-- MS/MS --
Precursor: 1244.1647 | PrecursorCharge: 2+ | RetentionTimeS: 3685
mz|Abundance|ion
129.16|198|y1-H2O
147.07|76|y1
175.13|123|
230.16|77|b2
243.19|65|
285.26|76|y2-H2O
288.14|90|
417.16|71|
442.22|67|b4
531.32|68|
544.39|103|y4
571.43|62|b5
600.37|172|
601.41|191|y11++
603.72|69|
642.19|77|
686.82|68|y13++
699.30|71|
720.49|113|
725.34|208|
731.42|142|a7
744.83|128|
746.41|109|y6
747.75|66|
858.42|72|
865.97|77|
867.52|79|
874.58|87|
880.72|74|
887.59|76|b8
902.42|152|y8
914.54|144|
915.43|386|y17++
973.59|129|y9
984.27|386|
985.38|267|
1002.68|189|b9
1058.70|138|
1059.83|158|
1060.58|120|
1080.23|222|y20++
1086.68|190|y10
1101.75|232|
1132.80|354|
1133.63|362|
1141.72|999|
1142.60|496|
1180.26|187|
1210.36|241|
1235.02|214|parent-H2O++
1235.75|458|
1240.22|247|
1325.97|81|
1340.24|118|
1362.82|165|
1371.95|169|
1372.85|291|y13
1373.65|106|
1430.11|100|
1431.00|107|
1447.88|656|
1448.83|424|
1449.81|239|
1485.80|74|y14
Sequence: TKVIESTQDLGNDLAGVMALQRK
Conf.: high
Could also be: none found
Elemental formula: C105H183N31O36S
Monoisotopic mass: 2486.3163 Da
Matched intensity: 26%
Bond coverage: 15 of 22
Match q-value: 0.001
Species: Mus musculus

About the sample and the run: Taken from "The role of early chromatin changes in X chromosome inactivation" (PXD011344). Sample species: Mus musculus. Sample conditions: strain: TX1072 female embryonic stem cell line or derived clone; material: embryonic stem cell nuclear extract; extract: anti-FLAG immunoprecipitation, on-bead digest. Peptides were produced with trypsin as the protease. The measurements used Orbitrap Fusion as the mass spectrometer and HCD for fragmentation. Low-resolution MS/MS; allow 0.5 m/z on fragment masses.